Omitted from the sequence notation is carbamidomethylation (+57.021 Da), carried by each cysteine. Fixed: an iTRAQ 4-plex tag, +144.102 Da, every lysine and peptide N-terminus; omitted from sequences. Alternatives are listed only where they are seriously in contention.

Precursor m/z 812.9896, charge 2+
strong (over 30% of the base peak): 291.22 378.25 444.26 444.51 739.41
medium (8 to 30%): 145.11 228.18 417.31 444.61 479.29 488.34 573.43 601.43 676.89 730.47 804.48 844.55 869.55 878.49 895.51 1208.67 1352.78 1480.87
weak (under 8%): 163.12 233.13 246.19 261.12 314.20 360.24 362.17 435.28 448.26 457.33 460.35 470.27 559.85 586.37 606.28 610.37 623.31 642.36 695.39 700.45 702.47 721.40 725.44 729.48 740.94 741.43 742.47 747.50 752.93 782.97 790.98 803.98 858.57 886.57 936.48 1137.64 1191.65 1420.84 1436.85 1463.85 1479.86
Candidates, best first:
* KALERPYTSK: 99%
Molecular formula: C65[13C]9H125N18[15N]3O19
Calculated monoisotopic mass: 1623.9674 Da
Share of listed intensity explained: 51%
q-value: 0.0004
Protein match: N-acetylneuraminate-9-phosphate synthase (NANS, Q9NR45)
Protein positions: 65-74
Residues the ladder does not order: none
Ion assignments: cleaved tag at 145.11; int. PY-CO at 233.13; int. PY at 261.12; y1 at 291.22; y2-H2O at 360.24; int. PYT at 362.17; y2 at 378.25; b1 at 417.31; b5-NH3++ at 435.28; y6++ at 448.26; a2 at 460.35; int. ALER at 470.27; y3 at 479.29; b2 at 488.34; a3 at 573.43; b3 at 601.43; y4 at 642.36; a4 at 702.47; y5-H2O at 721.40; b4 at 730.47; y5 at 739.41; precursor-H2O++ at 803.98; precursor-NH3++ at 804.48; a5 at 858.57; b5-NH3 at 869.55; y6-NH3 at 878.49; b5 at 886.57; y6 at 895.51; y8 at 1137.64; y9-NH3 at 1191.65; y9 at 1208.67

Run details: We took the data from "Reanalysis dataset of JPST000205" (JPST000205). Sample species: Homo sapiens. Sample details: strain: HCT116; material: cells; health: colorectal cancer; itraq mix: metastatic clone (116, 117) vs non-metastatic parent clone (114, 115). Protease used: trypsin. MS/MS acquired on LTQ Orbitrap Velos.